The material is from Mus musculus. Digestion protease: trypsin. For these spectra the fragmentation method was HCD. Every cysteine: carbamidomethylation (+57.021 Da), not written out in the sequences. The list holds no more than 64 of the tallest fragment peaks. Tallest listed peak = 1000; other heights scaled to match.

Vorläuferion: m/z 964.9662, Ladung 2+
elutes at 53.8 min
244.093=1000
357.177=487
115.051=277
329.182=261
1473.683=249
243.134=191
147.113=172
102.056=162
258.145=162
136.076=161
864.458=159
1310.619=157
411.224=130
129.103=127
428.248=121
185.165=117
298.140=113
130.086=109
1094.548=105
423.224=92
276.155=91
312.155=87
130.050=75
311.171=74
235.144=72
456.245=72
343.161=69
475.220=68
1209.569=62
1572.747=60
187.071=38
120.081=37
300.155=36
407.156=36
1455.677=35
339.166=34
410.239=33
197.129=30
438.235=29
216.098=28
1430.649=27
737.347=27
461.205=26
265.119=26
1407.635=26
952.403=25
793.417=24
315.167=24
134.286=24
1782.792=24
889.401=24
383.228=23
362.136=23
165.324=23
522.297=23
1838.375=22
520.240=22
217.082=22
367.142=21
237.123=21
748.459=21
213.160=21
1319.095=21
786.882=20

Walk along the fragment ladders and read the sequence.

Precursor m/z 964.9662 at 2+ works out to 1927.918 Da neutral mass.

y ladder (C-terminus first), start = water + proton (19.018):
y1 147.113: +128.095 = K
y2 276.155: +129.042 = E
y3 423.224: +147.069 = F
y4 522.297: +99.073 = V
y6 793.417: +271.120 = tentatively D + R, order unknown
y7 864.458: +71.041 = A
y9 1094.548: +230.090 = tentatively E + T, or M + V, order unknown
y10 1209.569: +115.021 = D
y11 1310.619: +101.050 = T
y12 1473.683: +163.064 = Y
y13 1572.747: +99.064 = V
Gap from the last y ion to MH+: 356.18 = a gap, left open

For the b series, read from the N-terminus and start from a proton (1.007):
b? 115.051: +114.044 = a mass that would fit N, or G + G
b? 244.093: +129.042 = E
b? 357.177: +113.084 = L/I
b? 456.245: +99.068 = V
b? 1407.635: +951.390 = a gap, left open

What the steps support is [114.044 Da]ELVYTD[230.090 Da]A[271.120 Da]VFEK; they leave the rest open. Mass does not tell L from I, so L stands for either.

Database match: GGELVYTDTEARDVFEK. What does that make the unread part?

114.044: GG, 114.043 by calculation
230.090: TE, 230.090 by calculation
271.120: RD, 271.128 by calculation
Calculated mass 1927.916 Da; observed 1927.918 Da.

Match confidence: 99%
Peak assignments:
m/z 147.113: y1
m/z 276.155: y2
m/z 423.224: y3
m/z 522.297: y4
m/z 793.417: y6
m/z 864.458: y7
m/z 1094.548: y9
m/z 1209.569: y10
m/z 1310.619: y11
m/z 1473.683: y12
m/z 737.347: y12^2
m/z 1572.747: y13
m/z 786.882: y13^2
m/z 115.051: b2
m/z 244.093: b3
m/z 357.177: b4
m/z 456.245: b5
m/z 1407.635: b13
m/z 129.103: y1-H2O
m/z 130.086: y1-NH3
m/z 258.145: y2-H2O
m/z 1455.677: y12-H2O
m/z 339.166: b4-H2O
m/z 438.235: b5-H2O
m/z 216.098: a3
m/z 329.182: a4
m/z 428.248: a5
m/z 185.165: int LV-CO
m/z 187.071: int GE
m/z 213.160: int LV
m/z 217.082: int TD
m/z 237.123: int YT-CO
m/z 243.134: int EL
m/z 265.119: int YT
m/z 300.155: int GEL
m/z 102.056: imm(E)
m/z 120.081: imm(F)
m/z 136.076: imm(Y)